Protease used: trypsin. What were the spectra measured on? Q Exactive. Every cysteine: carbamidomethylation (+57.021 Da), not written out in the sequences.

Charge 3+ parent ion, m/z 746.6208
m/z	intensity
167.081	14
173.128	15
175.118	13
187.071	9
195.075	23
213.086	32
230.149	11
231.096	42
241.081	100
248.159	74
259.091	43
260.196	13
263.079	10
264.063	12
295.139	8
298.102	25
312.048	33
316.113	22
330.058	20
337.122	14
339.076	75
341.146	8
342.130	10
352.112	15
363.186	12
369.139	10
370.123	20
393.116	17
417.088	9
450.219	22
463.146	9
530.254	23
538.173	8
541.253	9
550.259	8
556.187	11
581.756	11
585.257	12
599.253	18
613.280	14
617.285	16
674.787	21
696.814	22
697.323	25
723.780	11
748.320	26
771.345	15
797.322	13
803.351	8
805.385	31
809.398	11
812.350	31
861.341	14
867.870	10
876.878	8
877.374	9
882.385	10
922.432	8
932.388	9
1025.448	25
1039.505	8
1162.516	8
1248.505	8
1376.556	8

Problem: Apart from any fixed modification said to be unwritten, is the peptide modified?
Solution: Yes, specifically phosphorylation on S12.

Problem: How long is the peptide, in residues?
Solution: 20 residues in total.

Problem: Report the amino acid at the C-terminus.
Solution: Lysine, i.e. K.

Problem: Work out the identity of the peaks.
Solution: 248.159 y_2 +TK | 363.186 y_3 +D | 450.219 y_4 +S | 613.280 y_5 +Y | 771.345 y_7 +GT | 723.780 y_13^2 | 797.322 y_14^2 +F | 861.341 y_16^2 +GA | 259.091 b_2 +EE | 230.149 y_2-H2O | 882.385 y_8-NH3 | 1025.448 y_10-H3PO4 | 1162.516 y_11-H3PO4 | 581.756 y_11-H3PO4^2 | 674.787 y_13-H3PO4^2 | 748.320 y_14-H3PO4^2 | 812.350 y_16-H3PO4^2 | 876.878 y_17-H3PO4^2 | 241.081 b_2-H2O | 370.123 b_3-H2O | 556.187 b_5-H2O | 231.096 a_2 | 187.071 int EG | 298.102 int EEG-H2O | 316.113 int EEG | 877.374 y_17-H3PO4^2 isotope

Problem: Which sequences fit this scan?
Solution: EEEEGAFGEHGS[Phospho]QGTYSDTK
Certainty: 99%